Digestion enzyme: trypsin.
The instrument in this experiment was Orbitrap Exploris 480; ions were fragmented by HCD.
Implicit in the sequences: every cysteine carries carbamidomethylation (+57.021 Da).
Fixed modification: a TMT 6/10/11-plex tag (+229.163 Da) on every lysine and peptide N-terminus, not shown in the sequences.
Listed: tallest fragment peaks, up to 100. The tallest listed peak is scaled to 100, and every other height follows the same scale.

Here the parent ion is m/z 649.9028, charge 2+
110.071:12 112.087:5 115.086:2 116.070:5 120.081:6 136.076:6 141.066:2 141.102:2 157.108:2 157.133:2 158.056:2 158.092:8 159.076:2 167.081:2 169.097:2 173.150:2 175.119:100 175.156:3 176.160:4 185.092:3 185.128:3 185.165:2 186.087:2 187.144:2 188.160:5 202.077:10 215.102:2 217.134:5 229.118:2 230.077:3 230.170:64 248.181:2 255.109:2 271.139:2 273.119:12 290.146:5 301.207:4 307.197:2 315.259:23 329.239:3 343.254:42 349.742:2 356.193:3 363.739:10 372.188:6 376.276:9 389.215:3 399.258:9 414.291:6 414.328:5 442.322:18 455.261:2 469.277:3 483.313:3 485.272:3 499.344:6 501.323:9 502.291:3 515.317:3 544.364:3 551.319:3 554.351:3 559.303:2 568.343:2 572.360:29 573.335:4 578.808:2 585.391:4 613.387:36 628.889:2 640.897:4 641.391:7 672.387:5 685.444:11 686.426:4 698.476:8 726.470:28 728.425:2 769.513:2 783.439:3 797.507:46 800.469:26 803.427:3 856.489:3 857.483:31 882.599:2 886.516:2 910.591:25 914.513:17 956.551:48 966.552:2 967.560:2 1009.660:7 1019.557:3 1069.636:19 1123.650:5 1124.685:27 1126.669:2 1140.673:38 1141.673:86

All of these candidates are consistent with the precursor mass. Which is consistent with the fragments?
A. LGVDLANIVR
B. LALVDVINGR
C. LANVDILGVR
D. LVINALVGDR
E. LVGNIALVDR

E, sequence LVGNIALVDR.

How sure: 0.99
Interpreted peaks: 112.087 = Imm-R-17, 157.108 = y1-18, 157.133 = internal-IA-28, 158.092 = y1-17, 175.119 = y1, 185.128 = internal-IA, 215.102 = internal-VD, 230.170 = tag ion, 271.139 = internal-VGN, 273.119 = y2-17, 290.146 = y2, 315.259 = a1, 343.254 = b1, 356.193 = internal-GNIA, 372.188 = y3-17, 389.215 = y3, 414.328 = a2, 442.322 = b2, 485.272 = y4-17, 499.344 = b3, 573.335 = y5, 585.391 = a4, 613.387 = b4, 640.897 = precursor-18(2+), 641.391 = precursor-17(2+), 686.426 = y6, 698.476 = a5, 726.470 = b5, 769.513 = a6, 783.439 = y7-17, 797.507 = b6, 800.469 = y7, 857.483 = y8, 882.599 = a7, 910.591 = b7, 956.551 = y9, 1009.660 = b8, 1124.685 = b9